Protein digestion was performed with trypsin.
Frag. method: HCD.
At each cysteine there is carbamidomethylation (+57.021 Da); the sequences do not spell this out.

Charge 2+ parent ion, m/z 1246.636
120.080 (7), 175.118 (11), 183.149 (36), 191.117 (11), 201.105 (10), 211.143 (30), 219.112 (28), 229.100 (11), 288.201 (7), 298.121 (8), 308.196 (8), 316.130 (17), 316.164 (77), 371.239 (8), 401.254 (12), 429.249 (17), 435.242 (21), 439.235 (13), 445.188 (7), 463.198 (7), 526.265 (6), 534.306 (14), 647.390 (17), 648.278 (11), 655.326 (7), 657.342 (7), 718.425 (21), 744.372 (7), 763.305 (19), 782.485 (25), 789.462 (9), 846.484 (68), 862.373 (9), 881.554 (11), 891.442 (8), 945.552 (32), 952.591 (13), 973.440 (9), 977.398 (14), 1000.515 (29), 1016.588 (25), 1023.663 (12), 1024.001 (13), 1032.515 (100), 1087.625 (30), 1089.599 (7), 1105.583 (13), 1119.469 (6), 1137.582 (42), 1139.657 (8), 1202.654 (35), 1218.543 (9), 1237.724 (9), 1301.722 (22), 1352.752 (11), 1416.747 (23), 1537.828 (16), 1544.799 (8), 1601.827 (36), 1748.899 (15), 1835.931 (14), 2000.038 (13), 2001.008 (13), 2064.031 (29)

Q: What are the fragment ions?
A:
175.12,y1
288.20,y2
435.24,y3
534.31,y4
647.39,y5
718.43,y6
789.46,y7
846.48,y8
945.55,y9
1016.59,y10
1087.63,y11
1202.65,y12
1301.72,y13
1416.75,y14
1544.80,y15
1601.83,y16
1748.90,y17
1835.93,y18
2064.03,y20
1032.52,y20^2+
1137.58,y22^2+
219.11,b2
316.16,b3
429.25,b4
657.34,b6
744.37,b7
891.44,b8
371.24,y3-CH4SO
782.49,y8-CH4SO
881.55,y9-CH4SO
952.59,y10-CH4SO
1237.72,y13-CH4SO
1352.75,y14-CH4SO
1537.83,y16-CH4SO
1000.52,y20-CH4SO^2+
1024.00,y20-NH3^2+
1105.58,y22-CH4SO^2+
191.12,a2
401.25,a4
183.15,PL-CO internal
201.11,PM-CO internal
211.14,PL internal
229.10,PM internal
298.12,PMS-H2O internal
308.20,PLP internal
316.13,PMS internal
439.24,PLPM internal
463.20,PMSF internal
526.27,PLPMS internal
648.28,PMSFGQ internal
120.08,immonium F

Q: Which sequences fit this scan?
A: AFPLPMSFGQDVDAAVGAALVM[+15.9949]LR 99%

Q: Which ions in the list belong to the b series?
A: b2, b3, b4, b6, b7 and b8.